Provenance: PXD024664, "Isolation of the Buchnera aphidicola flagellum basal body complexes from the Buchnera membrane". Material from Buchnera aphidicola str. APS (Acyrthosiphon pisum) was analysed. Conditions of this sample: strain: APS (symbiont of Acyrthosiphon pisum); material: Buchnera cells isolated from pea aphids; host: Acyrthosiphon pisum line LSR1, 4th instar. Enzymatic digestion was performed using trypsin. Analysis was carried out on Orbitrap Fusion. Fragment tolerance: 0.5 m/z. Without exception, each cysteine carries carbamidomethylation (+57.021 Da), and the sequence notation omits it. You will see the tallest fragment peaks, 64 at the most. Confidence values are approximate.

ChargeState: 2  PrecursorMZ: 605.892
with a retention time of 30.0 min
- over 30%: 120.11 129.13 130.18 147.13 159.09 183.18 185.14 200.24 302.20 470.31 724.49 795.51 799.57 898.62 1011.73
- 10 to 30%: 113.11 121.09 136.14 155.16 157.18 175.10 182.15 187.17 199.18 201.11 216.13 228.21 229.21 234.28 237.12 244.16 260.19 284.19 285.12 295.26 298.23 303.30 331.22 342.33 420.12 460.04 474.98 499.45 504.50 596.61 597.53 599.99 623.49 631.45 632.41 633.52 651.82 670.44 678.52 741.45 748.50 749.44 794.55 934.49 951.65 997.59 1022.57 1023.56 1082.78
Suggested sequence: KAIVELSPILK, secure
Modifications: none
Formula: C57H103N13O15
Intensity explained: 38%
Backbone bonds with an ion: 8 of 10
From protein: Small ribosomal subunit protein bS6 (rpsF, P57627)
Position in protein: 94-104
Stretches of unproven order: L6-S7, P8-I9
Fragment annotation: 129.13 -> y1-H2O+; 147.13 -> y1+; 182.15 -> b2-H2O+; 183.18 -> b2-NH3+; 200.24 -> b2+; 260.19 -> y2+; 295.26 -> b3-H2O+; 470.31 -> y4+; 670.44 -> y6+; 724.49 -> b7-NH3+; 741.45 -> b7+; 799.57 -> y7+; 898.62 -> y8+; 951.65 -> b9+; 1011.73 -> y9+; 1082.78 -> y10+